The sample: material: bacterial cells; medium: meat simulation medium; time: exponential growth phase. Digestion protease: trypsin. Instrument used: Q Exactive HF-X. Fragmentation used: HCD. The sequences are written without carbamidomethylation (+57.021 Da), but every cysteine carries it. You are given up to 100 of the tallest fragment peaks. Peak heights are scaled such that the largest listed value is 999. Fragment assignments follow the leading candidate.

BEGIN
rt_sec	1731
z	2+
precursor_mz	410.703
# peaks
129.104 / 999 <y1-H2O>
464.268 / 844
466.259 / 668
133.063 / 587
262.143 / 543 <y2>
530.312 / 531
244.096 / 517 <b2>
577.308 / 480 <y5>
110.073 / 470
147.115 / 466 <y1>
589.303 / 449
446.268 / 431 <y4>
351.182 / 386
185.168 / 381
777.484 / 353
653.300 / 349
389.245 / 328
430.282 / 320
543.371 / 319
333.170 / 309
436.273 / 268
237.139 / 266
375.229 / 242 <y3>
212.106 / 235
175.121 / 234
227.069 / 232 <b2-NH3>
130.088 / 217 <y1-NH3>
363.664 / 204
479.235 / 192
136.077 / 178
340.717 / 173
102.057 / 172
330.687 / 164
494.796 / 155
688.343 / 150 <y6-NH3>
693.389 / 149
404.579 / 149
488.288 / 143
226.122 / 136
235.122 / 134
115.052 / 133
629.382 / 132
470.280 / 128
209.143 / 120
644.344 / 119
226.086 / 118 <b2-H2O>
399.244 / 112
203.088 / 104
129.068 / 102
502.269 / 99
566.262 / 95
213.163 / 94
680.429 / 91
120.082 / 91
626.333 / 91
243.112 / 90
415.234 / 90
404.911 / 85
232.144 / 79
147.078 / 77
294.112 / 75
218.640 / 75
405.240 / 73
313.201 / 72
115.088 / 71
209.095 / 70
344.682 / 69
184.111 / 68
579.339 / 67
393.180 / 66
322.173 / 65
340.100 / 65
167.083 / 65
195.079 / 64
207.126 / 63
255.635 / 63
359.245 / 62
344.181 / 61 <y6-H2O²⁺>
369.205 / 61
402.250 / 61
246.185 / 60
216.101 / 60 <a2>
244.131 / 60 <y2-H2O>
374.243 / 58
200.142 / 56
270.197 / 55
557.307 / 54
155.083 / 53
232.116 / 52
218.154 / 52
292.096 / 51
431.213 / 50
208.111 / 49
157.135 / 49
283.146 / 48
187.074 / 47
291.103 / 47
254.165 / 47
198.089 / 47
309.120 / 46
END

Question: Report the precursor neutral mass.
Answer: 819.391 Da, from (m/z − 1.00728) × 2.

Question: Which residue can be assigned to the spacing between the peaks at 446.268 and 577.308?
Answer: Measured gap 131.040 versus residue mass 131.040: a match to methionine (M).

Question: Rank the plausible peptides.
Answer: DQMAIDK [almost certain, 99%]

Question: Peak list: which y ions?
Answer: y1, y2, y3, y4 and y5.